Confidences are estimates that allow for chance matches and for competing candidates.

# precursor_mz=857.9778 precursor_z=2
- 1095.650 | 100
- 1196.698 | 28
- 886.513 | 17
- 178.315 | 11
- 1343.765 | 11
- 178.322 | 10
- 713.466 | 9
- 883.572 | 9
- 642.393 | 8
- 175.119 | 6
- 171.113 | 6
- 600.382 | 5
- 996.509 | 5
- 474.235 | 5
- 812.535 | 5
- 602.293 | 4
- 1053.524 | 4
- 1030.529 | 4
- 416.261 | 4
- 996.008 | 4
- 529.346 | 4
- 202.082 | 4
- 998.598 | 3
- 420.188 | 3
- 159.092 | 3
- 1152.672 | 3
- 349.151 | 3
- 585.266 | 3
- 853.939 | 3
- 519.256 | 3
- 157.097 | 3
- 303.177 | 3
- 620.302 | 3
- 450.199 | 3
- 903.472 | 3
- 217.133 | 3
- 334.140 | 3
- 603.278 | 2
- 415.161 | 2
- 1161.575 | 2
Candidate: VASNFTPDAVLALLQR
Reliability: almost certain
Alternative assignments: none
Molecular formula: C77H127N21O23 | Error: -0.2 ppm | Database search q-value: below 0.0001 | Neutral mass: 1713.941 Da | Order not fixed by the main ion series: V1-A2, S3-N4
Peak annotations:
- 175.119: y1
- 303.177: y2
- 416.261: y3
- 529.346: y4
- 600.382: y5
- 713.466: y6
- 812.535: y7
- 883.572: y8
- 998.598: y9
- 1095.650: y10
- 1196.698: y11
- 1343.765: y12
- 171.113: b2
- 519.256: b5
- 620.302: b6
- 602.293: b6-H2O
- 603.278: b6-NH3
- 202.082: int(SN)
- 349.151: int(SNF)
- 420.188: int(ASNF)
- 450.199: int(SNFT)

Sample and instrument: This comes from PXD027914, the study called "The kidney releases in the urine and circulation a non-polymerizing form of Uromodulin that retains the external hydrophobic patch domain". The proteins were cleaved with trypsin. Precursor fragmentation: HCD.